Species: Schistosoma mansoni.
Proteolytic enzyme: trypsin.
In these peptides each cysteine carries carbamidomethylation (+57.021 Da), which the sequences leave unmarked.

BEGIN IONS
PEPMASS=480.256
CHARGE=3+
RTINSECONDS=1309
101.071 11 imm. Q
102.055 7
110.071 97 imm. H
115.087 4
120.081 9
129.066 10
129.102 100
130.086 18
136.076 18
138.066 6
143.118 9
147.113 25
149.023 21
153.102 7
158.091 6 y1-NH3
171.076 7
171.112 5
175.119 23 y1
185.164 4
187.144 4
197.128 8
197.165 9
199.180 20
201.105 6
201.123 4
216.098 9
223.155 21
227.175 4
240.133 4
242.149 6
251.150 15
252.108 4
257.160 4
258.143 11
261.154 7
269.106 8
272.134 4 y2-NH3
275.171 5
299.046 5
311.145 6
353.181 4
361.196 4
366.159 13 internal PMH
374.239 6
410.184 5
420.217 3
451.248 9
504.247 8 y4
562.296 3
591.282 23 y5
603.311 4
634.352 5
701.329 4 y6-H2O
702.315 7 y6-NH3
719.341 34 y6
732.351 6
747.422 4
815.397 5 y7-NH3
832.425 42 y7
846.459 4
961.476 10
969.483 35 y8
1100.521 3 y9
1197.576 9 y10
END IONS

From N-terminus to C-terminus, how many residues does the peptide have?
12 amino acid residues.

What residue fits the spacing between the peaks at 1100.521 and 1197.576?
A gap of 97.055 fits proline (P), residue mass 97.053.

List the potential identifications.
KLPMHLQSSQNR
Match probability: 0.99
Other candidates: -

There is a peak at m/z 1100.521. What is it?
The m/z 1100.521 peak is y9, meaning the last 9 residues (MHLQSSQNR), charge 1+.